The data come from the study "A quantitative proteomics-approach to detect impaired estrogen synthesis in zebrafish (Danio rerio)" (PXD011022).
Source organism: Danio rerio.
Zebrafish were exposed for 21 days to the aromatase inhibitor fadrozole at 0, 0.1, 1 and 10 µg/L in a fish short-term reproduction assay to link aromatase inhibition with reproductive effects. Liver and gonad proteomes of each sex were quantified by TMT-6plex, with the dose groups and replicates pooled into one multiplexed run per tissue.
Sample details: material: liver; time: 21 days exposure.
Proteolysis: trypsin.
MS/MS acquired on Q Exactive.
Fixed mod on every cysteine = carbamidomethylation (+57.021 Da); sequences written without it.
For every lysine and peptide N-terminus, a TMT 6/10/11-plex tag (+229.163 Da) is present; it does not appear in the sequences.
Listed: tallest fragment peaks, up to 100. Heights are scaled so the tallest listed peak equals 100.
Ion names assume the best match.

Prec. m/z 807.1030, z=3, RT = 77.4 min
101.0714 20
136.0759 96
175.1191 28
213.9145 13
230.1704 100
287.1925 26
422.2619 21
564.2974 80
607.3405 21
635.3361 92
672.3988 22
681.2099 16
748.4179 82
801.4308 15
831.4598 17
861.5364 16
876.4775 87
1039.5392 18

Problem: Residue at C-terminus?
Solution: Arginine [R].

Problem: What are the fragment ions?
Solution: 175.1191 = y1; 861.5364 = y5; 287.1925 = b1; 564.2974 = b3; 635.3361 = b4; 748.4179 = b5; 876.4775 = b6; 1039.5392 = b7; 422.2619 = a2; 607.3405 = a4; 801.4308 = prec-NH3^3+; 101.0714 = immonium Q; 136.0759 = immonium Y; 230.1704 = intact tag

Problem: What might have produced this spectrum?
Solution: GYNALQYYENLSELKR
Est. probability: 0.99
Next best: none